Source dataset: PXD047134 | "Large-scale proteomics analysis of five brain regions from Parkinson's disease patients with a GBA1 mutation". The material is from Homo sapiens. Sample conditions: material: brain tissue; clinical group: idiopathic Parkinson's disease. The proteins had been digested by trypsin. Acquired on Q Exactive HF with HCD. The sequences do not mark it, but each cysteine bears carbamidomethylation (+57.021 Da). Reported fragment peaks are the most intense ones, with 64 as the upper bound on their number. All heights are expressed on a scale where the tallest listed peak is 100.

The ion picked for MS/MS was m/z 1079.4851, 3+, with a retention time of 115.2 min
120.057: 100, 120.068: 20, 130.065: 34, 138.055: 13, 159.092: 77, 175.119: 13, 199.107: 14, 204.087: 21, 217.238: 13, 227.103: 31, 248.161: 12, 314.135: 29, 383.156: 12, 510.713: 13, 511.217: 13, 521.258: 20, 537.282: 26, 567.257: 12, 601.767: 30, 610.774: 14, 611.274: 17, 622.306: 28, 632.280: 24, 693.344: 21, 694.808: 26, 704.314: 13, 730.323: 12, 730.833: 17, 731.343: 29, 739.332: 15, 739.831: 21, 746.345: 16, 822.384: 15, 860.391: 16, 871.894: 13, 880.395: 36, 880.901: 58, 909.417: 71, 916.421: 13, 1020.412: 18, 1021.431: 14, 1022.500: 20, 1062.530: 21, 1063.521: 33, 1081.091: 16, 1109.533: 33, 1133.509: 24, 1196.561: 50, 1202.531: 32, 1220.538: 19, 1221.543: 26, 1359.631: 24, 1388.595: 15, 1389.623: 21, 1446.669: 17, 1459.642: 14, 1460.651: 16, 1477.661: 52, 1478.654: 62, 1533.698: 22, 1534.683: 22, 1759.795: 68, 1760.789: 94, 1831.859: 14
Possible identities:
1) EHEHVVECISWAPESSYSSISEATGSETK (confidence 99%)
Formula: C137H206N36O53S | Calculated mass: 3235.4252 Da | Mass error: +2.6 ppm | Backbone bonds with an ion: 19 of 28 | Source protein: Platelet-activating factor acetylhydrolase IB subunit beta (PAFAH1B1, P43034) | Order not shown by the fragments: E1-V5, W11-A12, P13-E14, G25-E27, T28-K29
Matched peaks: imm W 159.092, int PE-CO 199.107, int PE 227.103, y2 248.161, int PES 314.135, b8++ 510.713, b8++ isotope 511.217, y5 521.258, b9++ 567.257, b10-H2O++ 601.767, b10++ 610.774, b10++ isotope 611.274, y6 622.306, b5 632.280, y7 693.344, b11-H2O++ 694.808, b12-H2O++ 730.323, b6 731.343, b12++ 739.332, b12++ isotope 739.831, y8 822.384, b7 860.391, y17-NH3++ 871.894, y17++ 880.395, y17++ isotope 880.901, y9 909.417, b8 1020.412, y10 1022.500, y11 1109.533, b9 1133.509, y12 1196.561, b10-H2O 1202.531, b10 1220.538, b10 isotope 1221.543, y13 1359.631, b11-H2O 1388.595, y14 1446.669, b12-H2O 1459.642, b12-H2O isotope 1460.651, b12 1477.661, b12 isotope 1478.654, y15 1533.698, y17 1759.795, y17 isotope 1760.789